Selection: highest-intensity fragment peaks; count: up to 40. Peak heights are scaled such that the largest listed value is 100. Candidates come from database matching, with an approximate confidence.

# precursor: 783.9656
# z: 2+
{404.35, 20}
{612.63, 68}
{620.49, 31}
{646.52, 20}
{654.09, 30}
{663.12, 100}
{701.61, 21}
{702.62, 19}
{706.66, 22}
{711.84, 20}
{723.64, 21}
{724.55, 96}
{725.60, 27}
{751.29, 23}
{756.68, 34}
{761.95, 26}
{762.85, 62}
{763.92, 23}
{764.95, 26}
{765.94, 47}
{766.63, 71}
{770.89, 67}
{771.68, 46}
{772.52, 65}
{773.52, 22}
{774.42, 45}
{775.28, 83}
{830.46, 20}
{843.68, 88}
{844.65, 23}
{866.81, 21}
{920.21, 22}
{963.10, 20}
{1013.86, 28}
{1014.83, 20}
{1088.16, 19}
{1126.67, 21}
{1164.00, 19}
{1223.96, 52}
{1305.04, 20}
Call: LETPIGIAAALLSAAR
Probability correct: 99%
Alternative assignments: nothing close
Calculated monoisotopic mass: 1565.9141 Da; Matched intensity: 55%; Bond coverage: 8 of 15
Peak identities:
663.12  y(14)²⁺
724.55  b(7)
843.68  y(9)
775.28  parent-H2O²⁺
612.63  y(13)²⁺
772.52  y(8)
1223.96  y(13)
654.09  y(14)-H2O²⁺
1013.86  y(11)
725.60  b(7) iso1
844.65  y(9) iso1
706.66  b(7)-H2O
773.52  y(8) iso1
701.61  y(7)
1126.67  y(12)
866.81  b(9)
1014.83  y(11) iso1
404.35  y(4)
1164.00  b(12)

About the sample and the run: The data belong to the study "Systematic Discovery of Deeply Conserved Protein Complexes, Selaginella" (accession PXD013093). The sample was sourced from Selaginella moellendorffii. Conditions of this sample: run type: fraction series; material: green tissue; extract: native protein extract, size exclusion chromatography; fraction: SEC fraction 20. Proteins were proteolysed with trypsin. Spectrometer: Orbitrap Fusion Lumos. Fragment tolerance: 0.5 m/z.